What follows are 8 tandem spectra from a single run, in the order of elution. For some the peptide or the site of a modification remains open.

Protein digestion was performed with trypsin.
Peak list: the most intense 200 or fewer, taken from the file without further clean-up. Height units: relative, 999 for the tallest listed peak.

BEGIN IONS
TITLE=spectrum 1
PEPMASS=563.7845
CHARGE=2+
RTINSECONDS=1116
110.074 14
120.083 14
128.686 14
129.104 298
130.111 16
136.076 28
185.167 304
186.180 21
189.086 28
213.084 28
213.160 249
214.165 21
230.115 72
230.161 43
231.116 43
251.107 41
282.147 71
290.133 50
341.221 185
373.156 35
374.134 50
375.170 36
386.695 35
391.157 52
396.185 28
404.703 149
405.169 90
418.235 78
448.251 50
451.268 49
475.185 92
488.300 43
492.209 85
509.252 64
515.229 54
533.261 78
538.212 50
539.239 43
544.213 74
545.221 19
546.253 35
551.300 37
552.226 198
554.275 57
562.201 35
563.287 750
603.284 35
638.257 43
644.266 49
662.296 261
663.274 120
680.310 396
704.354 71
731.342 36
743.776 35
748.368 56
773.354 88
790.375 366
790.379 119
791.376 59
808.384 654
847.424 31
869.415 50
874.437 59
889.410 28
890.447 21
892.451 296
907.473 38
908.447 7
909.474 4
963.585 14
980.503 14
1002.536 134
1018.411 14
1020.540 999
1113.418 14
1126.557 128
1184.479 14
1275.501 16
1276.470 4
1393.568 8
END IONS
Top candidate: TSTDFSEVIK, probability 45%; alternatively something else, probability 55%
Measured neutral mass: 1125.554 Da
Assigned peaks:
552.226: b_5
1126.557: parent
290.133: b_3
488.300: y_4
189.086: b_2

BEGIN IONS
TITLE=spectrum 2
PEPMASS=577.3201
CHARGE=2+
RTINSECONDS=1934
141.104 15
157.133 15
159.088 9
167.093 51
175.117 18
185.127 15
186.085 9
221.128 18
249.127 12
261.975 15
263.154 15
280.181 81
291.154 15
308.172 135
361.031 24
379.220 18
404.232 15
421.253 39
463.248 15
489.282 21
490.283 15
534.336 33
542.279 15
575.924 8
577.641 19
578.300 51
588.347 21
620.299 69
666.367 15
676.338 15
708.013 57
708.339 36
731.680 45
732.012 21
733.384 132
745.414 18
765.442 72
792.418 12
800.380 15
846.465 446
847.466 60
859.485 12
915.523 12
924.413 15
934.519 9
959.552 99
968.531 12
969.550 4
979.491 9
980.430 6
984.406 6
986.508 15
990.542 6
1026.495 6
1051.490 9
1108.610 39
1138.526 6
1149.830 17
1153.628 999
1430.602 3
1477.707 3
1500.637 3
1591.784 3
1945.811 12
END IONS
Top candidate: HGLLESAVATR, probability 50%; alternatively something else, probability 50%
Measured neutral mass: 1152.626 Da
Assigned peaks:
1153.628: parent
846.465: y_8
308.172: b_3
733.384: y_7
959.552: y_9
280.181: a_3
847.466: y_8 isotope
167.093: a_2
421.253: b_4
175.117: y_1

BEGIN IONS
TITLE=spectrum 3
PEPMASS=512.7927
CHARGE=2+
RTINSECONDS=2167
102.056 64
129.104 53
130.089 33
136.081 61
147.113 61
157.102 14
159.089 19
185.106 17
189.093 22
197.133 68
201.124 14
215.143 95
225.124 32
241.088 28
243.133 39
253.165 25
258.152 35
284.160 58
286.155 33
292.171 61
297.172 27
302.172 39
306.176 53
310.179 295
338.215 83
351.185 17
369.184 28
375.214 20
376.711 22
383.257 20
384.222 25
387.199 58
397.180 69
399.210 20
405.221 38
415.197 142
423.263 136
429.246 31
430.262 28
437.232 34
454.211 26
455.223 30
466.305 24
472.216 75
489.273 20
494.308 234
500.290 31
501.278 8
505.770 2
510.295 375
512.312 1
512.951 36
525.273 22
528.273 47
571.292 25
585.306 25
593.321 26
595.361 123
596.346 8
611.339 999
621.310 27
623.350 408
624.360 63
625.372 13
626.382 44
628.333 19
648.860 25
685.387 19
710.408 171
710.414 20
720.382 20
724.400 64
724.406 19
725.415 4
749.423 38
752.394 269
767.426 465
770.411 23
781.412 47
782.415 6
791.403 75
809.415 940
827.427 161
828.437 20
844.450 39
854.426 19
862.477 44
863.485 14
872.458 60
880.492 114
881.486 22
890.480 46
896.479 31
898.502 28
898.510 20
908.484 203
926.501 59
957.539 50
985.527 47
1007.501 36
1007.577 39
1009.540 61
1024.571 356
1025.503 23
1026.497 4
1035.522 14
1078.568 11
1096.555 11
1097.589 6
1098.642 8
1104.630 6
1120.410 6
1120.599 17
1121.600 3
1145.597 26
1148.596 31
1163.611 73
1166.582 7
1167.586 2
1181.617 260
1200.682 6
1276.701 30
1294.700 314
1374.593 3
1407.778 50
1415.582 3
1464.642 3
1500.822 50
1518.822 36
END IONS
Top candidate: unknown
Measured neutral mass: 1023.571 Da
Part of the spectrum fits: ELIREEGVTSLYK (3+), giving y_1 147.113, b_2 243.133, y_3 423.263, y_4 510.295, y_5 611.339, y_6 710.408, y_7 767.426, b_7 827.427, y_8 896.479, y_10 1181.617, y_11 1294.700, y_12 1407.778

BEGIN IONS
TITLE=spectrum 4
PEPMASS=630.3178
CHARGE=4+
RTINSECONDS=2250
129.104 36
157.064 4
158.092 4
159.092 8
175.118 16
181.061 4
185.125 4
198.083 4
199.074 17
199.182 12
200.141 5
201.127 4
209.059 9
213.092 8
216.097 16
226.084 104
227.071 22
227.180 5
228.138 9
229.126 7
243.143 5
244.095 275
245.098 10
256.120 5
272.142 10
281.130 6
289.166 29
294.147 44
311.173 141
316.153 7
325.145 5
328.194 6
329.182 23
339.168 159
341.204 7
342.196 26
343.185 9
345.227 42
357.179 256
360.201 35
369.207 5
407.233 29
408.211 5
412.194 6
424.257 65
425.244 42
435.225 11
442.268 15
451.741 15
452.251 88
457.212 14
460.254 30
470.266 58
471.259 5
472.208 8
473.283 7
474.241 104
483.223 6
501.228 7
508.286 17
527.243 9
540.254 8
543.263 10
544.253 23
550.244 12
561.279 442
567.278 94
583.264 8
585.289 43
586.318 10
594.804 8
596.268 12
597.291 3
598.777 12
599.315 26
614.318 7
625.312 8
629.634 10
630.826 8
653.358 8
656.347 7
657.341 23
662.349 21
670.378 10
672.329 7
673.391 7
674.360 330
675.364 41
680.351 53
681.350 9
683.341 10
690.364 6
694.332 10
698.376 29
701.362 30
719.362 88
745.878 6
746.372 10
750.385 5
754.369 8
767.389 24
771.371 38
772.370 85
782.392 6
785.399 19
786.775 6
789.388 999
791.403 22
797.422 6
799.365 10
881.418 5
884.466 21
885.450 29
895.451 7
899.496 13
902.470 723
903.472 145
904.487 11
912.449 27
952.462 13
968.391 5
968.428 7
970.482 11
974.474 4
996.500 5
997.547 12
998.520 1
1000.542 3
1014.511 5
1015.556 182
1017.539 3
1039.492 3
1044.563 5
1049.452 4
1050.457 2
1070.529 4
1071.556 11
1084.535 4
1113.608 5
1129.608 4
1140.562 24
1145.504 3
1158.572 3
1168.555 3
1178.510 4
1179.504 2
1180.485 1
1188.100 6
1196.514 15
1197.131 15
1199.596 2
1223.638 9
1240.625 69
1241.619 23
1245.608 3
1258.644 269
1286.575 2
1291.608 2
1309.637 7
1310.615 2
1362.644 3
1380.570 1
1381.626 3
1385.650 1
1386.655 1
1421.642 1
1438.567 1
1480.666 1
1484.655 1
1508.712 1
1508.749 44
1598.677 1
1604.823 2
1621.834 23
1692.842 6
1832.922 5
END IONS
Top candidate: unknown
Measured neutral mass: 2517.242 Da

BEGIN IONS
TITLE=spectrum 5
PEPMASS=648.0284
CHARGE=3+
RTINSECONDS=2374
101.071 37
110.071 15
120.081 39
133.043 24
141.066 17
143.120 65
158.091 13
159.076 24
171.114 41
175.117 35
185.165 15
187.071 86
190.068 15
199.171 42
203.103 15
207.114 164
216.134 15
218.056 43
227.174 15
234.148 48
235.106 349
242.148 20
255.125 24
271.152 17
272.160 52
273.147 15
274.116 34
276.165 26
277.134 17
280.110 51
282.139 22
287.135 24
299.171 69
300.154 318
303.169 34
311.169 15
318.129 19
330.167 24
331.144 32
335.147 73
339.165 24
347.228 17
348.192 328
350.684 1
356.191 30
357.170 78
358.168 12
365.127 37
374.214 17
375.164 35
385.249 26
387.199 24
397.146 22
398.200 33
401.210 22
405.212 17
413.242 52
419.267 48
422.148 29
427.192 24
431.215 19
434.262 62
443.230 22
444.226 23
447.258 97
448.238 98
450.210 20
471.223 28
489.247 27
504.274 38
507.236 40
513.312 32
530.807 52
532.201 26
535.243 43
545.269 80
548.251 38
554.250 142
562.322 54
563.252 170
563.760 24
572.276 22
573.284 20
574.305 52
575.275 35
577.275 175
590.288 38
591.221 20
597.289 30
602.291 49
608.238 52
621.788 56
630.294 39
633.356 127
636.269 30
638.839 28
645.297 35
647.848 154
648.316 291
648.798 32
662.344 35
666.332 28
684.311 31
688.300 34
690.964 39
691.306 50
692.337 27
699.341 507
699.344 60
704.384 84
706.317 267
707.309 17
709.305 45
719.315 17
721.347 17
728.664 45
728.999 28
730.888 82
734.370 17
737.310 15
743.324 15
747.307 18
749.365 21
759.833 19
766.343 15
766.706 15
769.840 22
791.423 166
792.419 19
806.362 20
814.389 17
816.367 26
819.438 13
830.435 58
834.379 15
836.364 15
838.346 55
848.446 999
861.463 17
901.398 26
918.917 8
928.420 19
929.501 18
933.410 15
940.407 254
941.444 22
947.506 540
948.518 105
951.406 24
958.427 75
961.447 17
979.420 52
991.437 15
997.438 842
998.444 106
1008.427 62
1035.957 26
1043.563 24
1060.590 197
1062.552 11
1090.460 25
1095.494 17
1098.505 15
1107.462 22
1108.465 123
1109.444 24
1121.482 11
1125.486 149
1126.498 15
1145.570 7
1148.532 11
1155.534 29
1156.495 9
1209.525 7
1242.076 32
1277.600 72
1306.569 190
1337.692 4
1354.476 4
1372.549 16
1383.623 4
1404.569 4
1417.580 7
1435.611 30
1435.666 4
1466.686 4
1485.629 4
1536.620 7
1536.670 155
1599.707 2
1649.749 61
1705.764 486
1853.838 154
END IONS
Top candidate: no peptide assigned
Measured neutral mass: 1941.063 Da
Part of the spectrum fits: GLQGSFEELC[+57.0215]R (2+), giving b_2 171.114, y_1 175.117, b_3 299.171, b_4 356.191, y_4 577.275, y_5 706.317, y_8 997.438

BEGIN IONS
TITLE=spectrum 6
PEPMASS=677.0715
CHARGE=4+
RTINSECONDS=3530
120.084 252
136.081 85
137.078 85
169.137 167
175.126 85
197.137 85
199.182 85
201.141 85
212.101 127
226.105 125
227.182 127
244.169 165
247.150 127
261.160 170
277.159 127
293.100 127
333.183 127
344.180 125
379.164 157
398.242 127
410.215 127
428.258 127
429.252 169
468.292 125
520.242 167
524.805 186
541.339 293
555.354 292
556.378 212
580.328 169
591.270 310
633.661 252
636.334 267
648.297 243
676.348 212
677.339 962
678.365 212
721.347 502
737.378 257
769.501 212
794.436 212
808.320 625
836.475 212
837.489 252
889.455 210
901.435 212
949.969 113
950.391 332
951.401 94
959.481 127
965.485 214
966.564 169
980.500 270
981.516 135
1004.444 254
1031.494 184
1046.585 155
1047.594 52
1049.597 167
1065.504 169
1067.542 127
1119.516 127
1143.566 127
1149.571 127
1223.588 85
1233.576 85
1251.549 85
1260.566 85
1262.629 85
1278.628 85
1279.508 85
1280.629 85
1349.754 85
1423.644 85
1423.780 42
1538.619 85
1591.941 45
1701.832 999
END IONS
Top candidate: YLQDAGC[+57.0215]PVFLYEFQHTPSSFAK, probability 99%
Formula: C126H177N29O36S
Measured neutral mass: 2704.257 Da
Assigned peaks:
1701.832: y_14
808.320: b_7
721.347: y_12++
591.270: b_5
636.334: y_6
737.378: y_7
1004.444: b_9
120.084: F immonium
648.297: b_6
520.242: b_4
277.159: b_2
1149.571: y_10
1278.628: y_11
1423.644: y_12-H2O

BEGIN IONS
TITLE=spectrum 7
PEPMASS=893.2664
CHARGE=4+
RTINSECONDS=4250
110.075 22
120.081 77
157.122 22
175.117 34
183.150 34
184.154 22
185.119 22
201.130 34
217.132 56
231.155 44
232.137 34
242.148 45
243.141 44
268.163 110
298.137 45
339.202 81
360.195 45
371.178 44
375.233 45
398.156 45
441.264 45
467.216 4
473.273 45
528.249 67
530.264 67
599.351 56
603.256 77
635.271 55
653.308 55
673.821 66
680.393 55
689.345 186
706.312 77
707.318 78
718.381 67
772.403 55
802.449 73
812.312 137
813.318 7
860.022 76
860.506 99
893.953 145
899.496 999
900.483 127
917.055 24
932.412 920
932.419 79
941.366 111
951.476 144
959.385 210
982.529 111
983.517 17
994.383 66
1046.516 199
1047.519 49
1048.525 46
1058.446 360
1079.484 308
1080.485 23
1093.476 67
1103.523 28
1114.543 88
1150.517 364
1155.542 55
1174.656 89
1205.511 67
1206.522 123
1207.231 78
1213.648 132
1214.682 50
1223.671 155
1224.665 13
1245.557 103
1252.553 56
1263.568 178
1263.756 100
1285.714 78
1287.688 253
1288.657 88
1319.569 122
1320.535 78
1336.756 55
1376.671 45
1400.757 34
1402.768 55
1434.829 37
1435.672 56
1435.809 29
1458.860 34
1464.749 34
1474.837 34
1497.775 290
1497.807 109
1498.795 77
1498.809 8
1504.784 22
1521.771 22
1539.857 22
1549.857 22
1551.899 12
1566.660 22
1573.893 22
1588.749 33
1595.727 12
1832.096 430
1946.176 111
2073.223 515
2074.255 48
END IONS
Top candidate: KVFPPNLEKPTLAIIGLIQPLGAIM[+15.9949]PISELQGR, probability 90%
Formula: C165H277N41O44S
Measured neutral mass: 3569.036 Da
Assigned peaks:
899.496: y_8
2073.223: b_19
1832.096: b_17
1287.688: y_12
1046.516: y_9
689.345: y_6
1213.648: y_11-NH3
268.163: int. PLG
1497.807: y_14
339.202: int. IQP
120.081: F immonium
860.022: b_16++
802.449: y_7
1047.519: y_9 isotope
1048.525: y_9 2nd isotope
242.148: int. LGA
360.195: y_3
375.233: b_3
473.273: y_4
1400.757: y_13
175.117: y_1
232.137: y_2
1435.809: b_13
1549.857: y_29++
1498.809: y_14 isotope

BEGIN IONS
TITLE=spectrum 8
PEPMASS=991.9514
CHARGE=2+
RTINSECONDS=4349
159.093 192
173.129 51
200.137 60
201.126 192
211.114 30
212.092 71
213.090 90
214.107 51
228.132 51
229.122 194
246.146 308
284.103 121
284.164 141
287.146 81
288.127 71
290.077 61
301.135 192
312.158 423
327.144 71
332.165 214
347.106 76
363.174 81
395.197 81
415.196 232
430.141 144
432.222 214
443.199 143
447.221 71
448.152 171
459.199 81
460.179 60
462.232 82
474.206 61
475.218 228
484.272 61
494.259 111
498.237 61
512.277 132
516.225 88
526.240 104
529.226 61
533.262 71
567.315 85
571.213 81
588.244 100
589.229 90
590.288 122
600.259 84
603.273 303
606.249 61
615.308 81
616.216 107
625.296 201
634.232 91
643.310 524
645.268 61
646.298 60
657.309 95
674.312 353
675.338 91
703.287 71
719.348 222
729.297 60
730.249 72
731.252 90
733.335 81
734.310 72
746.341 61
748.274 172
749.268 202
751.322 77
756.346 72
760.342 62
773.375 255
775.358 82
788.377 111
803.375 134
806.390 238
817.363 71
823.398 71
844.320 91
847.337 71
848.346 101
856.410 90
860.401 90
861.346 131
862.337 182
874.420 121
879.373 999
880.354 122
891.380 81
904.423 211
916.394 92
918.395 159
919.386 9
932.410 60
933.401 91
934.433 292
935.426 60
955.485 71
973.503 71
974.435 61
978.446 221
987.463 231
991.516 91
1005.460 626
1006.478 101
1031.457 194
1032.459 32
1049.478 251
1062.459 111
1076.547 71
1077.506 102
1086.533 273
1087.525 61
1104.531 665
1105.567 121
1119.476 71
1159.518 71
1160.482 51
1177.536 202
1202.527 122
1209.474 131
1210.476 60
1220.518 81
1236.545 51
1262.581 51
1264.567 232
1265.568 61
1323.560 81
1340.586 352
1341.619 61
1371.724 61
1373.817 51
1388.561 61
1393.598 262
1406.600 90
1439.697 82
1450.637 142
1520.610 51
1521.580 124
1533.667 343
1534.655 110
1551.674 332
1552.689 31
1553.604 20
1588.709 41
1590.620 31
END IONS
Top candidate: SLMPDVYQAVC[+57.0215]EGTWNL, probability 99%
Formula: C87H131N21O28S2
Measured neutral mass: 1981.888 Da
Assigned peaks:
879.373: y_7
1104.531: b_10
1005.460: b_9
643.310: b_6
312.158: int. PDV
674.312: int. PDVYQA
1340.586: y_11
1533.667: b_14-H2O
1551.674: b_14
246.146: y_2
934.433: b_8
1086.533: b_10-H2O
1393.598: b_12
1049.478: y_9
806.390: b_7
415.196: y_3-NH3
1264.567: b_11
987.463: b_9-H2O
475.218: int. PDVY
719.348: y_6
978.446: y_8
332.165: b_3
432.222: y_3
1177.536: y_10
625.296: b_6-H2O
1031.457: y_9-H2O
229.122: y_2-NH3
159.093: W immonium
201.126: b_2
862.337: y_7-NH3
448.152: int. C[+57.0215]EGT
443.199: int. MPDV
1450.637: b_13
861.346: y_7-H2O
590.288: y_5
788.377: b_7-H2O
526.240: b_5-H2O
462.232: int. VYQA
1323.560: y_11-NH3
459.199: int. QAVC[+57.0215]
533.262: y_4
1076.547: a_10
1159.518: y_10-H2O
1265.568: b_11 isotope
1160.482: y_10-NH3
228.132: y_2-H2O
173.129: a_2
1032.459: y_9-H2O isotope
1552.689: b_14 isotope